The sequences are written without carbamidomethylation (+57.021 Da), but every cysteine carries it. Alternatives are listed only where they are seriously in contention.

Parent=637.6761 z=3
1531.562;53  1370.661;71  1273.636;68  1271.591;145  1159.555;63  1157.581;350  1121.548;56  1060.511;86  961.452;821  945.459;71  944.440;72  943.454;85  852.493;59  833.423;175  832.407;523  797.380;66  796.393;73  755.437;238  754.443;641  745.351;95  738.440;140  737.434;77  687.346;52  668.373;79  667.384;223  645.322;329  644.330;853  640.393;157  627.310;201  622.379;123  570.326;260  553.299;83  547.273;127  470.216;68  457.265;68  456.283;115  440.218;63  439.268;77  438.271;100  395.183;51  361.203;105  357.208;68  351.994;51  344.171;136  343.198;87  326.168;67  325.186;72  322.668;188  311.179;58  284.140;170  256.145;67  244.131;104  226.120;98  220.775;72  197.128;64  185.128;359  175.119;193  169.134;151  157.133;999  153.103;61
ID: AILDKVNPVESTPWWR - 99%
Formula: C89H135N23O24 | Calculated mass: 1910.0050 Da | Matched intensity: 69% | Cleavages seen: 11 of 15 | Organism: Streptococcus pneumoniae | Measured neutral mass: 1910.006 Da | Order taken from the database: A1-I2, L3-K5, S11-T12
Ions assigned:
1531.562;53(n/a)  1370.661;71(y11+)  1273.636;68(n/a)  1271.591;145(n/a)  1159.555;63(n/a)  1157.581;350(y9+)  1121.548;56(n/a)  1060.511;86(y8+)  961.452;821(y7+)  945.459;71(n/a)  944.440;72(y7-NH3+)  943.454;85(y7-H2O+)  852.493;59(n/a)  833.423;175(n/a)  832.407;523(y6+)  797.380;66(n/a)  796.393;73(n/a)  755.437;238(n/a)  754.443;641(b7+)  745.351;95(n/a)  738.440;140(n/a)  737.434;77(b7-NH3+)  687.346;52(n/a)  668.373;79(n/a)  667.384;223(n/a)  645.322;329(n/a)  644.330;853(y4+)  640.393;157(b6+)  627.310;201(y4-NH3+)  622.379;123(n/a)  570.326;260(n/a)  553.299;83(n/a)  547.273;127(y3+)  470.216;68(internal PWW)  457.265;68(n/a)  456.283;115(internal LDKV)  440.218;63(n/a)  439.268;77(internal KVNP)  438.271;100(n/a)  395.183;51(n/a)  361.203;105(y2+)  357.208;68(n/a)  351.994;51(n/a)  344.171;136(y2-NH3+)  343.198;87(internal DKV)  326.168;67(internal PVE)  325.186;72(n/a)  322.668;188(y4++)  311.179;58(n/a)  284.140;170(internal PW)  256.145;67(internal PW-CO)  244.131;104(internal DK)  226.120;98(n/a)  220.775;72(n/a)  197.128;64(internal PV)  185.128;359(b2+)  175.119;193(y1+)  169.134;151(internal PV-CO)  157.133;999(a2+)  153.103;61(n/a)

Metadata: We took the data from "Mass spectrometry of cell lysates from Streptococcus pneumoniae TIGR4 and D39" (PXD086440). The study's record names Streptococcus pneumoniae TIGR4 and Streptococcus pneumoniae D39. Sample details: strain: D39; genotype: wild type; material: cell lysate; extract: size-exclusion fractions 4-5, >10 kDa, SDS-PAGE band. Peptides were produced with trypsin as the protease. Acquisition was done on Q Exactive HF.